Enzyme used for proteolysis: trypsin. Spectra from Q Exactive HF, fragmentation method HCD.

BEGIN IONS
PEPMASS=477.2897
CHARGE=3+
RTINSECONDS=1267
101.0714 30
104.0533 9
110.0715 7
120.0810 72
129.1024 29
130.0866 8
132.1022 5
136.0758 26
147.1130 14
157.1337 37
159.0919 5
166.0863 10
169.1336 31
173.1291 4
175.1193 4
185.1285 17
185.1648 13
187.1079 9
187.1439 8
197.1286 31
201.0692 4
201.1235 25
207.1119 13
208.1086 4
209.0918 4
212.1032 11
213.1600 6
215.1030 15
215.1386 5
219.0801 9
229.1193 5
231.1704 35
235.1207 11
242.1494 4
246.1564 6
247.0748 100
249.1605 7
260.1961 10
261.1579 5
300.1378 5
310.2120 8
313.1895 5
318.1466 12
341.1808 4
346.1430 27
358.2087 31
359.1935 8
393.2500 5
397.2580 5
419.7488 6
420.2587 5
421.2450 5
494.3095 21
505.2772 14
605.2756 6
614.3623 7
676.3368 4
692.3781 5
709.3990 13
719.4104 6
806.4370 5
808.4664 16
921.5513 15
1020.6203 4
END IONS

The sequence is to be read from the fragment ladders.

For precursor m/z 477.2897 and charge 3+: neutral mass 1428.847 Da.

Start at 19.018 (water plus a proton) and follow the y series from the C-terminus:
y1 147.1130: +128.0952 = K
y2 260.1961: +113.0831 = L/I
y3 397.2580: +137.0619 = H
y4 494.3095: +97.0515 = P
y6 709.3990: +215.0895 = a gap that may be N + T, or Q + S (this step gives no order)
y7 808.4664: +99.0674 = V
y8 921.5513: +113.0849 = L/I
y9 1020.6203: +99.0690 = V
From the final y ion to the full peptide (MH+): 409.23 = an unresolved gap

b ladder as read from the N-terminus, with a proton (1.007) as the base:
b2 185.1285: +184.1212 = a gap that may be A + L/I (this step gives no order)
b3 313.1895: +128.0610 = Q

Joining the ladders at b 313.1895 and y 1020.6203: 97.05 = P

The steps fix (184.1212 Da)QPVLV(215.0895 Da)PHLK, where a mass stands for residues that they leave open. L is written for L/I.

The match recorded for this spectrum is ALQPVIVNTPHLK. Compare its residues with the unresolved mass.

The gap of 184.1212 is AL, calculated 184.121.
The gap of 215.0895 is NT, calculated 215.091.
Whole peptide: calculated 1428.845 Da, measured 1428.847.

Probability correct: 99%
Fragment matches:
147.11	y(1) +K
260.20	y(2) +L
397.26	y(3) +H
494.31	y(4) +P
709.40	y(6) +NT
808.47	y(7) +V
921.55	y(8) +I
1020.62	y(9) +V
185.13	b(2) +AL
313.19	b(3) +Q
129.10	y(1)-H2O
130.09	y(1)-NH3
692.38	y(6)-NH3
614.36	y(11)-H2O^2
157.13	a(2)
310.21	int. PVI
101.07	immonium Q
110.07	immonium H